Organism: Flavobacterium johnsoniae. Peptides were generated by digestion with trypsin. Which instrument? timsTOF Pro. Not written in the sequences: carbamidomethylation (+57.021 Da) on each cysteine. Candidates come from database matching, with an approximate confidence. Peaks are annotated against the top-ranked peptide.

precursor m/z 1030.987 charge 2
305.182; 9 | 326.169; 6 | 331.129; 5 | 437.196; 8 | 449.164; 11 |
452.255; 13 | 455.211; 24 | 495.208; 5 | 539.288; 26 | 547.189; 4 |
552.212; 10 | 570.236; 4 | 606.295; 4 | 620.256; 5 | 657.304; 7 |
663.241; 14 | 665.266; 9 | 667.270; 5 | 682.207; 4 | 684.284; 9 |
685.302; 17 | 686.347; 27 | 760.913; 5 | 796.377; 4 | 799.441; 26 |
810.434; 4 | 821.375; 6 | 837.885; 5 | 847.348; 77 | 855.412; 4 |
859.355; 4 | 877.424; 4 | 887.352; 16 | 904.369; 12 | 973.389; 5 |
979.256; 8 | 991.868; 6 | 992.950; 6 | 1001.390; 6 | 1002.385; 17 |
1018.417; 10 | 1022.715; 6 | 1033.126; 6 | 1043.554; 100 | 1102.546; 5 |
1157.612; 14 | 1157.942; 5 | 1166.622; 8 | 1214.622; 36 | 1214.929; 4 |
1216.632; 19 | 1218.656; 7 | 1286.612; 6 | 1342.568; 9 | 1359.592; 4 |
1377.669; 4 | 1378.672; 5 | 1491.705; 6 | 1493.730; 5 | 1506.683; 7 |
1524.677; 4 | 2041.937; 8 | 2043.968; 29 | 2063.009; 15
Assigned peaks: {"y3 +GTK": 305.18, "y4 +F": 452.26, "y5 +S": 539.29, "y6 +F": 686.35, "y7 +L": 799.44, "y9 +PF": 1043.55, "y10 +N": 1157.61, "y11 +G": 1214.62, "y12 +Y": 1377.67, "y13 +N": 1491.71, "b4": 455.21, "b5 +D": 570.24, "b6 +N": 684.28, "b7 +Y": 847.35, "b8 +G": 904.37, "b9 +N": 1018.42, "b4-H2O": 437.20, "b6-NH3": 667.27, "b8-NH3": 887.35, "b9-NH3": 1001.39, "a3": 326.17, "y12 13C": 1378.67}
Candidates, best first:
  [Gln->pyro-Glu]-QEITDNYGNPFLFSFGTK (0.99)
Intensity explained: 58% | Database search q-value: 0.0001 | Protein match: Iron complex outermembrane recepter protein (SAMN05444388_10372, A0A1M5KGD8)